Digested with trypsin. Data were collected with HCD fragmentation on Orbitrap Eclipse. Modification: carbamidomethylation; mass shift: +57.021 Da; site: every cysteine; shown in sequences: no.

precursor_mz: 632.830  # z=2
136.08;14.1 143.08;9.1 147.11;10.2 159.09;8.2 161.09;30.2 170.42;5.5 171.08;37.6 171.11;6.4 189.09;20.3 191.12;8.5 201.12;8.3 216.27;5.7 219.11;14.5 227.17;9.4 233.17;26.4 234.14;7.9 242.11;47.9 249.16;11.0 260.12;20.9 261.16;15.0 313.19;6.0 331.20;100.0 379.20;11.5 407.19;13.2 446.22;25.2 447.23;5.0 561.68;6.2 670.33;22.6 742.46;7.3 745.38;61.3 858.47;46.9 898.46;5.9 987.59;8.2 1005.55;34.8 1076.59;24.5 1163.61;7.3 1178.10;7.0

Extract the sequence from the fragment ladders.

The uncharged mass of the precursor at m/z 632.830 (2+) is 1263.645 Da.

y series | from C-terminus | start H2O + H+ (19.018):
y1 147.11: +128.09 = K
y2 234.14: +87.03 = S
y3 331.20: +97.06 = P
y4 446.22: +115.02 = D
y6 745.38: +299.16 = a gap that could be L/I + W
y7 858.47: +113.09 = L/I
y8 1005.55: +147.08 = F
y9 1076.59: +71.04 = A
y10 1163.61: +87.02 = S
End of the y ladder to MH+: 101.04 = T

b-ion ladder, read starting at the N-terminus, from a single proton (1.007):
b2 189.09: +188.08 = a gap that could be S + T
b3 260.12: +71.03 = A
b4 407.19: +147.07 = F

The steps fix TSAFL<gap 299.16>DPSK, where a mass stands for residues that they leave open. Read L as L or I.

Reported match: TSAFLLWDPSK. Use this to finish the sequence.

LW weighs 299.163, for the gap of 299.16.
Its calculated mass is 1263.650 Da, and the precursor gives 1263.645.

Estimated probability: 99%
Annotated peaks: {"331.20": "y3", "745.38": "y6", "242.11": "b3-H2O", "858.47": "y7", "171.08": "b2-H2O", "1005.55": "y8", "161.09": "a2", "233.17": "internal FL-CO", "446.22": "y4", "1076.59": "y9", "260.12": "b3", "189.09": "b2", "261.16": "internal FL", "219.11": "internal AF", "407.19": "b4", "379.20": "a4", "147.11": "y1", "227.17": "internal LL", "191.12": "internal AF-CO", "159.09": "imm W", "234.14": "y2", "1163.61": "y10", "313.19": "y3-H2O"}